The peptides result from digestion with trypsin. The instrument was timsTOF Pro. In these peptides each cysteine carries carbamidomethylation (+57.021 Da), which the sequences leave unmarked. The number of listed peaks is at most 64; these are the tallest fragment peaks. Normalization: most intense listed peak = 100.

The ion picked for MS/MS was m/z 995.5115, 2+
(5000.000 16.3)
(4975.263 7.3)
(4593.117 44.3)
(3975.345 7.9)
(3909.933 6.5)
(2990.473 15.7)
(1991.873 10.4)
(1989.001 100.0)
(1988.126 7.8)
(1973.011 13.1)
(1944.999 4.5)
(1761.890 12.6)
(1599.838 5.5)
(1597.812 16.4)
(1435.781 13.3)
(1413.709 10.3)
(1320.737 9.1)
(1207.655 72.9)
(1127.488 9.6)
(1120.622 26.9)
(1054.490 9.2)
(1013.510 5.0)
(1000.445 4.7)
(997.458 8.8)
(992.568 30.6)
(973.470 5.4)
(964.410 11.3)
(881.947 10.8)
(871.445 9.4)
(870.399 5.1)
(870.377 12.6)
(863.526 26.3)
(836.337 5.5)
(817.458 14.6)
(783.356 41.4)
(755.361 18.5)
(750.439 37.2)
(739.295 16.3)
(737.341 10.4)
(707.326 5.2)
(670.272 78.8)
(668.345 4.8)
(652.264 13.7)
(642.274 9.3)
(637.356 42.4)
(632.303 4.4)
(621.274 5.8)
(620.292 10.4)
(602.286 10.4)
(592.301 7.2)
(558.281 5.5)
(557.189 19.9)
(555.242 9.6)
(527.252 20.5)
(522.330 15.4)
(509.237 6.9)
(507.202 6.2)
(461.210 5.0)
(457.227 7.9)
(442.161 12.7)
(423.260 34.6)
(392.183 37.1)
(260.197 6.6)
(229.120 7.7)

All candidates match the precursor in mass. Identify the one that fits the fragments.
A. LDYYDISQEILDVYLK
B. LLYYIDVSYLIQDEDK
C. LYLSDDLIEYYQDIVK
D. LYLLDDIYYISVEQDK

(A)

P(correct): 99%
Fragment matches: y2 at 260.197, y3 at 423.260, y4 at 522.330, y5 at 637.356, y6 at 750.439, y7 at 863.526, y8 at 992.568, y9 at 1120.622, y10 at 1207.655, y11 at 1320.737, y12 at 1435.781, y14 at 1761.890, b2 at 229.120, b3 at 392.183, b4 at 555.242, b5 at 670.272, b6 at 783.356, b7 at 870.377, b9 at 1127.488, b5-H2O at 652.264, a4 at 527.252, a5 at 642.274, a6 at 755.361, int(DYY) at 442.161, int(DYYD) at 557.189